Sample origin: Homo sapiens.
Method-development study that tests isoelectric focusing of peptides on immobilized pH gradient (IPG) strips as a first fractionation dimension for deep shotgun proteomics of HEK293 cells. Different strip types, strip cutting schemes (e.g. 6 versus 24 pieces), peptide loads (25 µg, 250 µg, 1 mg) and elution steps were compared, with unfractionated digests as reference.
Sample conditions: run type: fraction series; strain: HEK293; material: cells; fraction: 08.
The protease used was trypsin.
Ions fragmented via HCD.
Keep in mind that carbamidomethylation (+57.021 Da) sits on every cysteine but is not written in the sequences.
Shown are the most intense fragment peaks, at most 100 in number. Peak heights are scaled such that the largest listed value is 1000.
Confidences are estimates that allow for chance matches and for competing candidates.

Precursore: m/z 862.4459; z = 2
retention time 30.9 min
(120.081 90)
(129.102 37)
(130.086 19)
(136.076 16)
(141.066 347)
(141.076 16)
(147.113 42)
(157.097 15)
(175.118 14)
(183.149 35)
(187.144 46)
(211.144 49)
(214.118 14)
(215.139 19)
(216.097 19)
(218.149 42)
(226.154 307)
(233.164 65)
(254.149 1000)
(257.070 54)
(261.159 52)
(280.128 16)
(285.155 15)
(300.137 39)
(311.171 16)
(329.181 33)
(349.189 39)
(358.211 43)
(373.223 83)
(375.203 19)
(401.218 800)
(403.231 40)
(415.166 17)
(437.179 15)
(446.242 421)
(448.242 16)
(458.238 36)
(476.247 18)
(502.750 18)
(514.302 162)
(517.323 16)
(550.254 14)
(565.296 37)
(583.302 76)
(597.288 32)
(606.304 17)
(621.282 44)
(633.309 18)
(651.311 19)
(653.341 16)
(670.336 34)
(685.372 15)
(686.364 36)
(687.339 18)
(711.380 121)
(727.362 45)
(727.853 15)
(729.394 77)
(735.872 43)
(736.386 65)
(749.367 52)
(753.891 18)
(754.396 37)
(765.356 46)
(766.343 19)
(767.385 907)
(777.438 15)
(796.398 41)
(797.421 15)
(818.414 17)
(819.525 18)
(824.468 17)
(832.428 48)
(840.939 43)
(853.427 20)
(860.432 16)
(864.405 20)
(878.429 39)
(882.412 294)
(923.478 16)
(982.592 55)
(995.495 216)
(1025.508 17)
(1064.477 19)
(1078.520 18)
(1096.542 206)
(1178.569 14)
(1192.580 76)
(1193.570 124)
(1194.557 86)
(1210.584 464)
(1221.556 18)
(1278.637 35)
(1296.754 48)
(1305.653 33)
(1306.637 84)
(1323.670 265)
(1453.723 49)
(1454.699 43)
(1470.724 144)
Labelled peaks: 254.149 b_2, 767.385 y_7, 401.218 b_3, 1210.584 y_11, 446.242 y_4, 141.066 b_1, 226.154 a_2, 882.412 y_8, 1323.670 y_12, 995.495 y_9, 1096.542 y_10, 514.302 b_4, 1193.570 y_11-NH3, 711.380 b_6-H2O, 120.081 imm F, 1306.637 y_12-NH3, 373.223 a_3, 729.394 b_6, 1192.580 y_11-H2O, 583.302 y_5, 233.164 internal-IF-CO, 261.159 internal-IF, 1453.723 y_13-NH3, 187.144 internal-TI-CO, 727.362 y_13-NH3^2, 621.282 internal-PSHPMA, 735.872 y_13^2, 218.149 y_2, 147.113 y_1, 300.137 internal-PMA, 349.189 y_3, 129.102 y_1-H2O, 1278.637 b_11, 670.336 y_6, 1305.653 y_12-H2O, 329.181 internal-LNT, 597.288 y_11-NH3^2, 864.405 y_8-H2O, 375.203 internal-FLN, 130.086 y_1-NH3, 215.139 internal-TI, 216.097 internal-NT, 476.247 internal-FLNT, 824.468 b_7-H2O, 311.171 internal-LNT-H2O, 437.179 internal-DPSH
Candidate: (+43.01)-PIFLNTIDPSHPMAK
Match probability: 0.99
Theoretical neutral mass: 1722.8763 Da
Error: +0.5 ppm
Backbone bonds with an ion: 14 of 14
Residues the ladder does not order: none